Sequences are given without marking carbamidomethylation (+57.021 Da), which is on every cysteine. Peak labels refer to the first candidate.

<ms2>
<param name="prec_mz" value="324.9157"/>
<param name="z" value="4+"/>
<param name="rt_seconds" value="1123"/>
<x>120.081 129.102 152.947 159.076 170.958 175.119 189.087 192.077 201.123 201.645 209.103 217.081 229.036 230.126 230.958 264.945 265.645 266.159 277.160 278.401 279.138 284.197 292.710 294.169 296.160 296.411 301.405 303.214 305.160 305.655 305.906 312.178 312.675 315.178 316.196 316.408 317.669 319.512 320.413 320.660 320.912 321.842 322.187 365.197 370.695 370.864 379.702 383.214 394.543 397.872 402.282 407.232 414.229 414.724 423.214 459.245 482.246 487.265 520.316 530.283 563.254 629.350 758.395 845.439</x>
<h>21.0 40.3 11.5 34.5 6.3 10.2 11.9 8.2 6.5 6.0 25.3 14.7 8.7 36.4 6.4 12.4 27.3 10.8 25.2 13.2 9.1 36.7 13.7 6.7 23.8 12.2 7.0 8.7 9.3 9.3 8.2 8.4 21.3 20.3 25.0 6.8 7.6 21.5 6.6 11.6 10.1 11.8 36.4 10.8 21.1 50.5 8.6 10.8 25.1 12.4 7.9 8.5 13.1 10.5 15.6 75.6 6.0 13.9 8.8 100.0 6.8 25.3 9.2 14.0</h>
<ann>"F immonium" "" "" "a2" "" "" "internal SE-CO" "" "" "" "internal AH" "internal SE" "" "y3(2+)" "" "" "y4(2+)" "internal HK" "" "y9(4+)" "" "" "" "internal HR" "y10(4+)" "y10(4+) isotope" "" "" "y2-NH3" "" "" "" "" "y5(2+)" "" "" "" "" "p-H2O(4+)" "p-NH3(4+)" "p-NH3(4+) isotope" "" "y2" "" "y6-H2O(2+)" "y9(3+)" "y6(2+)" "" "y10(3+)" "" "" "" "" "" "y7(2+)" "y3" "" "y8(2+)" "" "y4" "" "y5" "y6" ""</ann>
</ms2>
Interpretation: DAHKSEVAHRF - high
Mods: none | Calculated monoisotopic mass: 1295.6371 Da | Precursor mass error: -2.6 ppm | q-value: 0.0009 | Protein match: Albumin (ALB, P02768) | Protein positions: 25-35 | Order taken from the database: R10-F11

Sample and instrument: The origin of the sample is Homo sapiens. Recorded for this sample: material: frontal cortex; clinical group: Alzheimer's disease. Enzyme used for proteolysis: Lys-N. MS/MS on Orbitrap Eclipse, fragmentation by HCD.